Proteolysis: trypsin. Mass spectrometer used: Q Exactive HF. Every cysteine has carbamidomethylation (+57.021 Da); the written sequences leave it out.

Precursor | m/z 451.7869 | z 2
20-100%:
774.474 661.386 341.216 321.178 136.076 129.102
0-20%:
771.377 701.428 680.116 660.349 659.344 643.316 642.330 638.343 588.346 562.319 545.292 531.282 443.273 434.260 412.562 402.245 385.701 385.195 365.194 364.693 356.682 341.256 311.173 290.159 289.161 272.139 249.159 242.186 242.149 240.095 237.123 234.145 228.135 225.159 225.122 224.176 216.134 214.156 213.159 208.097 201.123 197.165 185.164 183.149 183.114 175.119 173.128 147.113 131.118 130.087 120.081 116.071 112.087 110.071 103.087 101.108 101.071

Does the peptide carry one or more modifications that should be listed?
No.

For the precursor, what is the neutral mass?
Multiplying (m/z − 1.00728) by 2 gives a neutral mass of 901.559 Da.

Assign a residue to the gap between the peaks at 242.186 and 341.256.
The spacing comes out at 99.070. That corresponds to valine (V), residue mass 99.068.

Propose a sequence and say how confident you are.
KLVQLSSK
Confidence: 99%
Runners-up: -

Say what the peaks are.
101.071: Q immonium | 101.108: a1 | 129.102: y1-H2O | 130.087: y1-NH3 | 147.113: y1 | 216.134: y2-H2O | 224.176: b2-H2O | 225.159: b2-NH3 | 234.145: y2 | 242.186: b2 | 321.178: y3 | 341.216: int LVQ | 341.256: b3 | 434.260: y4 | 443.273: precursor-NH3^2+ | 545.292: y5-NH3 | 562.319: y5 | 661.386: y6 | 774.474: y7

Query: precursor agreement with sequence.
Against the calculated m/z of 451.7871, the error is -0.5 ppm.

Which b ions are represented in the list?
b2 and b3.